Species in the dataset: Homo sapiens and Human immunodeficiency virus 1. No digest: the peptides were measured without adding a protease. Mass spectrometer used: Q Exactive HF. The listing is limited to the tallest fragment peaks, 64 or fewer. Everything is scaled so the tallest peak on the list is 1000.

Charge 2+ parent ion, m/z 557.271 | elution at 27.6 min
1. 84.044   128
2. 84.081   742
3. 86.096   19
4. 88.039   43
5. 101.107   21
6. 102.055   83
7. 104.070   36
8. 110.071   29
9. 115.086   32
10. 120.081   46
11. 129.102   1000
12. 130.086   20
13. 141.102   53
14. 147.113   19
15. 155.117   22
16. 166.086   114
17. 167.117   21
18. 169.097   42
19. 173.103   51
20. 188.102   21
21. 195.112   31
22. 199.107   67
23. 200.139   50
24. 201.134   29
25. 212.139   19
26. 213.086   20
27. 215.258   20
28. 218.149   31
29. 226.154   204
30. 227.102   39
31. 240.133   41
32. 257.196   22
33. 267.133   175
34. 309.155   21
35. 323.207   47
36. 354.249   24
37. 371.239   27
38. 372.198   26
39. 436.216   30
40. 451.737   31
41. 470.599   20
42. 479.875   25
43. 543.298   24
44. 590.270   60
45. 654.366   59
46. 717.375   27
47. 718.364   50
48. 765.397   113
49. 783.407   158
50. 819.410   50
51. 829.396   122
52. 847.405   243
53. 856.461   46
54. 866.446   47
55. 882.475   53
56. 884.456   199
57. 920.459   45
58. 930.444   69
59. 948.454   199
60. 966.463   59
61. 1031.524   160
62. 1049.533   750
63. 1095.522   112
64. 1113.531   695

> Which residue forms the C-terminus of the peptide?
F = phenylalanine.

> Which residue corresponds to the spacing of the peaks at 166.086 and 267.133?
Measured gap 101.047 versus residue mass 101.048: a match to threonine (T).

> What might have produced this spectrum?
NTRAM(+15.99)KETF - 99%

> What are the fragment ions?
84.044 -> imm(E-H2O); 84.081 -> imm(K-NH3); 101.107 -> imm(K); 102.055 -> imm(E); 120.081 -> imm(F); 166.086 -> y1; 188.102 -> a2; 267.133 -> y2; 372.198 -> b3; 590.270 -> b5; 654.366 -> b6-CH4SO; 718.364 -> b6; 783.407 -> b7-CH4SO; 819.410 -> a7; 829.396 -> b7-H2O; 847.405 -> b7; 884.456 -> b8-CH4SO; 920.459 -> a8; 930.444 -> b8-H2O; 948.454 -> b8; 1113.531 -> parent

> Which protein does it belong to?
Glutamine and serine-rich protein 1 (QSER1, Q2KHR3, Homo sapiens), residues 1541 to 1549.

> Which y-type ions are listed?
y1 and y2.